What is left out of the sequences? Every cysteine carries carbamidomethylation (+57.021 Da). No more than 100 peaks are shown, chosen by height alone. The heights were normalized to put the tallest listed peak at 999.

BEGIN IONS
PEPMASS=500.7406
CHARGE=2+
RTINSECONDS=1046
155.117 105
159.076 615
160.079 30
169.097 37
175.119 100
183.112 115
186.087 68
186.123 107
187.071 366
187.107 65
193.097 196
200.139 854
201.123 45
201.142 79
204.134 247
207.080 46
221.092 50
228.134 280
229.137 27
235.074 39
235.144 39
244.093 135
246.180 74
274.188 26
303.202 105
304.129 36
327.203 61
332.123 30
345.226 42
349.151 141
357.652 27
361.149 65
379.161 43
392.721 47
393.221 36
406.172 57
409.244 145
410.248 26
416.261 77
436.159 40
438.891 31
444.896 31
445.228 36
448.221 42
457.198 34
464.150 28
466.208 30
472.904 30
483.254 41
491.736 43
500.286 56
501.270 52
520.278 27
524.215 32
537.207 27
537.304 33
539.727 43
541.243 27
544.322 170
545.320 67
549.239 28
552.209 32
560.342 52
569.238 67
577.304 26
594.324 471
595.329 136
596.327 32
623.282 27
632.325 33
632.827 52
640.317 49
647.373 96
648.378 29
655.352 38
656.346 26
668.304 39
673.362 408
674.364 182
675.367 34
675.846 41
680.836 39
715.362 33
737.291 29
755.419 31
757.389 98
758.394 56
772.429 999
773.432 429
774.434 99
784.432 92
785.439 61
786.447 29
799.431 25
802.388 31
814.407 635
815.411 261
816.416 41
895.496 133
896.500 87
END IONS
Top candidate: GEGYGQYVK
Match confidence: high
Monoisotopic mass: 999.4662 Da
Share of listed intensity explained: 33%
Cleavages seen: 6 of 8
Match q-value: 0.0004
Measured neutral mass: 999.467 Da
Matched peaks: 246.180 [y2] | 409.244 [y3] | 537.304 [y4] | 594.324 [y5] | 757.389 [y6] | 814.407 [y7] | 187.071 [b2] | 244.093 [b3] | 520.278 [y4-NH3] | 737.291 [b7-H2O] | 159.076 [a2] | 491.736 [parent-H2O++] | 349.151 [int. YGQ] | 406.172 [int. GYGQ] | 448.221 [int. GQYV] | 160.079 [a2 M+1] | 410.248 [y3 M+1] | 595.329 [y5 M+1] | 596.327 [y5 M+2] | 758.394 [y6 M+1] | 815.411 [y7 M+1] | 816.416 [y7 M+2]
Probable co-eluting peptide: NIVEQAAVR/2 at m/z 500.28, with 175.119 [y1] | 228.134 [b2] | 274.188 [y2] | 327.203 [b3] | 345.226 [y3] | 416.261 [y4] | 544.322 [y5] | 673.362 [y6] | 772.429 [y7]

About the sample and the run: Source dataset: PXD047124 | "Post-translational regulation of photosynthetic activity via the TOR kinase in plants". The biological material was derived from Nicotiana benthamiana. Experimental condition: material: leaf; treatment: biotin labelling; time: 2 h; extract: streptavidin enrichment of biotinylated proteins. Proteins were subjected to digestion with trypsin. Acquisition details: instrument Q Exactive, fragmentation HCD.